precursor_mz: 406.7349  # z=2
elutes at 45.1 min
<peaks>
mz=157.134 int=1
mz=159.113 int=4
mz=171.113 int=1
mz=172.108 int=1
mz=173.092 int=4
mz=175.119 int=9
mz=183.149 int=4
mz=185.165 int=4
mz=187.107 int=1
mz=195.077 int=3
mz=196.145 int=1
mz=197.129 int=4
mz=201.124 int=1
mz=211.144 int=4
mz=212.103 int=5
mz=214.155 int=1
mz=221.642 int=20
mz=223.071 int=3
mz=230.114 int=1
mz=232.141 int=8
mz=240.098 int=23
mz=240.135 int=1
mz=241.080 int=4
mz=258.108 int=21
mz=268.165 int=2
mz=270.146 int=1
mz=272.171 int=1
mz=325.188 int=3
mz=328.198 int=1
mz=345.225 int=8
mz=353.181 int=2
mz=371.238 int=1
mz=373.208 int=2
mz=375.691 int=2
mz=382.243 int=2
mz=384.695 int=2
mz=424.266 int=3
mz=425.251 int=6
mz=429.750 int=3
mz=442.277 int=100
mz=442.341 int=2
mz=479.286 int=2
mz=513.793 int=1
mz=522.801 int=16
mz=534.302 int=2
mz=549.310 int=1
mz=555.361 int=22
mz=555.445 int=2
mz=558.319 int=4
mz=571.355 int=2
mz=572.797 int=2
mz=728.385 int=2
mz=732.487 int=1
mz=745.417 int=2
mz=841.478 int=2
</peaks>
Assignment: EQIPLGR, probability 99%
Modifications: none | Calculated monoisotopic mass: 811.4552 Da | Error: +0.1 ppm | Backbone bonds with an ion: 5 of 6 | Species: Aquifex aeolicus | Neutral mass: 811.455 Da | Stretches of unproven order: E1-Q2
Identified fragments:
<peaks>
mz=157.134 int=1 ann=unassigned
mz=159.113 int=4 ann=unassigned
mz=171.113 int=1 ann=internal LG
mz=172.108 int=1 ann=unassigned
mz=173.092 int=4 ann=unassigned
mz=175.119 int=9 ann=y1
mz=183.149 int=4 ann=internal IP-CO
mz=185.165 int=4 ann=unassigned
mz=187.107 int=1 ann=unassigned
mz=195.077 int=3 ann=unassigned
mz=196.145 int=1 ann=unassigned
mz=197.129 int=4 ann=unassigned
mz=201.124 int=1 ann=unassigned
mz=211.144 int=4 ann=internal IP
mz=212.103 int=5 ann=unassigned
mz=214.155 int=1 ann=unassigned
mz=221.642 int=20 ann=y4(2+)
mz=223.071 int=3 ann=unassigned
mz=230.114 int=1 ann=a2
mz=232.141 int=8 ann=y2
mz=240.098 int=23 ann=b2-H2O
mz=240.135 int=1 ann=unassigned
mz=241.080 int=4 ann=b2-NH3
mz=258.108 int=21 ann=b2
mz=268.165 int=2 ann=internal PLG
mz=270.146 int=1 ann=unassigned
mz=272.171 int=1 ann=unassigned
mz=325.188 int=3 ann=unassigned
mz=328.198 int=1 ann=y3-NH3
mz=345.225 int=8 ann=y3
mz=353.181 int=2 ann=b3-H2O
mz=371.238 int=1 ann=unassigned
mz=373.208 int=2 ann=unassigned
mz=375.691 int=2 ann=unassigned
mz=382.243 int=2 ann=unassigned
mz=384.695 int=2 ann=unassigned
mz=424.266 int=3 ann=y4-H2O
mz=425.251 int=6 ann=y4-NH3
mz=429.750 int=3 ann=unassigned
mz=442.277 int=100 ann=y4
mz=442.341 int=2 ann=unassigned
mz=479.286 int=2 ann=unassigned
mz=513.793 int=1 ann=unassigned
mz=522.801 int=16 ann=unassigned
mz=534.302 int=2 ann=unassigned
mz=549.310 int=1 ann=unassigned
mz=555.361 int=22 ann=y5
mz=555.445 int=2 ann=unassigned
mz=558.319 int=4 ann=unassigned
mz=571.355 int=2 ann=unassigned
mz=572.797 int=2 ann=unassigned
mz=728.385 int=2 ann=unassigned
mz=732.487 int=1 ann=unassigned
mz=745.417 int=2 ann=unassigned
mz=841.478 int=2 ann=unassigned
</peaks>

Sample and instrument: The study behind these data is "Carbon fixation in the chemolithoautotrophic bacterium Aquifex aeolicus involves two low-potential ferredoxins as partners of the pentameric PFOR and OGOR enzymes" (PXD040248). Sample organism: Aquifex aeolicus. Sample details: strain: VF5; material: cells; medium: SME mineral medium with H2/CO2 and thiosulfate; time: late exponential phase; extract: soluble fraction. The enzyme used for digestion was trypsin. The spectra come from Q Exactive, and fragmentation was by HCD.